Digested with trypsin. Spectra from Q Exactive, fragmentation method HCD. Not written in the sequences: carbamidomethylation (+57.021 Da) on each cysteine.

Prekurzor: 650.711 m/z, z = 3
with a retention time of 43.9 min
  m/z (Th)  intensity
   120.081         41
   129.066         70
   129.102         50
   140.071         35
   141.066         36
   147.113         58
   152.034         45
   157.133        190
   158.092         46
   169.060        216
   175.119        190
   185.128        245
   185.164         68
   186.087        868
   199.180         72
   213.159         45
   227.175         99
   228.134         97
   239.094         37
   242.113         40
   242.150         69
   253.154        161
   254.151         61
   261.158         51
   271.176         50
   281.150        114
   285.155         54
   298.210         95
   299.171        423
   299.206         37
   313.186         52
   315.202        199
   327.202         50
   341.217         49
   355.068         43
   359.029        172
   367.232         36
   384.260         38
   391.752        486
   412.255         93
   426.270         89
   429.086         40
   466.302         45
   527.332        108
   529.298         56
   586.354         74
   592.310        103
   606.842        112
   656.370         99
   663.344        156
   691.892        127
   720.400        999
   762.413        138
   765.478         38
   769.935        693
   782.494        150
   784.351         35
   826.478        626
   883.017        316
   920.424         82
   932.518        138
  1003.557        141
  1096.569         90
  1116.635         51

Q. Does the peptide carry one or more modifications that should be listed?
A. None to report.

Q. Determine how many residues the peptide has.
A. 19 residues.

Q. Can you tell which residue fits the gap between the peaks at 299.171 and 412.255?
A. For a gap of 113.084, the match is leucine or isoleucine (L/I), with residue mass 113.084.

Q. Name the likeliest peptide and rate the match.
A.
1. GQILVGAVVSEDVRPGVVR	confident, 99%

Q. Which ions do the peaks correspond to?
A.
175.119  y1
527.332  y5
782.494  y7
391.752  y7^2+
606.842  y11^2+
656.370  y12^2+
691.892  y13^2+
720.400  y14^2+
769.935  y15^2+
826.478  y16^2+
883.017  y17^2+
186.087  b2
299.171  b3
412.255  b4
765.478  y7-NH3
1096.569  y10-NH3
169.060  b2-NH3
158.092  a2
271.176  a3
384.260  a4
129.066  int GA
185.164  int LV-CO
199.180  int IL-CO
213.159  int LV
227.175  int IL
228.134  int VGA
242.150  int QI
254.151  int PGV
327.202  int VGAV
341.217  int LVGA

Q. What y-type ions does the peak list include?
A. y1, y5, y7, y11, y12, y13, y14, y15, y16 and y17.

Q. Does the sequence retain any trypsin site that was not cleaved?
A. No, none.

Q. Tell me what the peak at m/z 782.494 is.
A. m/z 782.494 = y7; the last 7 residues (VRPGVVR), charge 1+.